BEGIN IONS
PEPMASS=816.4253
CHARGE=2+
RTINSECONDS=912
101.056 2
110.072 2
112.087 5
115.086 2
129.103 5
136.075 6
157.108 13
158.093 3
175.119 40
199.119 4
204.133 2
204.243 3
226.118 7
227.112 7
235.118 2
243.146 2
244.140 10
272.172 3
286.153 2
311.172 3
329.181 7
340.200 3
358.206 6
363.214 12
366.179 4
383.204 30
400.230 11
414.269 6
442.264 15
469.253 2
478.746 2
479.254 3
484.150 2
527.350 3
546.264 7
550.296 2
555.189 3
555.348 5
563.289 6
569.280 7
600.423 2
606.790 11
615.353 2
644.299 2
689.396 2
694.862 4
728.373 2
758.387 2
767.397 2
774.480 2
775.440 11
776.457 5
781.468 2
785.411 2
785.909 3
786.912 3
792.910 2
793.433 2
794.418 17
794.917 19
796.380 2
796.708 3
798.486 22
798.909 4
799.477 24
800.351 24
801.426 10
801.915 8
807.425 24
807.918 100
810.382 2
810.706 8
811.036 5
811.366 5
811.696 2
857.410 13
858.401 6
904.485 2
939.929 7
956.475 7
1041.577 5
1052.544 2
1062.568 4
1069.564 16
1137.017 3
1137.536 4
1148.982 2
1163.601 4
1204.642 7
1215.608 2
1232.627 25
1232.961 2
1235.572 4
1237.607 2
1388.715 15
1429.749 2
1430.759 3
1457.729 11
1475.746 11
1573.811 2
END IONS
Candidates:
1) RSPQTGTEVIYPQR [probable]
Mods: none
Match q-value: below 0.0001
Measured neutral mass: 1630.836 Da
Labelled peaks: R-NH3 immonium 112.087 | Y immonium 136.075 | y1-H2O 157.108 | y1-NH3 158.093 | y1 175.119 | internal PQ 226.118 | b2-NH3 227.112 | b2 244.140 | y2-NH3 286.153 | y3-NH3 383.204 | y3 400.230 | b4 469.253 | b9++ 478.746 | y4-NH3 546.264 | y4 563.289 | y12++ 694.862 | b7 728.373 | y6 775.440 | p-H2O++ 807.425 | p-NH3++ 807.918 | b8 857.410 | y7 904.485 | b9 956.475 | b10-NH3 1052.544 | y9 1062.568 | b10 1069.564 | y10 1163.601 | b11-NH3 1215.608 | b11 1232.627 | y12 1388.715 | a13 1429.749 | a13 isotope 1430.759 | b13 1457.729 | y13 1475.746

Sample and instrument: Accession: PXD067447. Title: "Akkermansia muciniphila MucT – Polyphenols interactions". This sample is of Akkermansia muciniphila ATCC BAA-835 origin. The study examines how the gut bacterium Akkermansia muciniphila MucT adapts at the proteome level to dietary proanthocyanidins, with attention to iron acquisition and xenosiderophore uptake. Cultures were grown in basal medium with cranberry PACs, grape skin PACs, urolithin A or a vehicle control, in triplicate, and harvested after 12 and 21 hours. Sample details: strain: MucT (ATCC BAA-835); material: cells; medium: basal medium; treatment: vehicle control; time: 21 h. Protein cleavage by trypsin. Acquisition details: instrument Orbitrap Exploris 480, fragmentation HCD.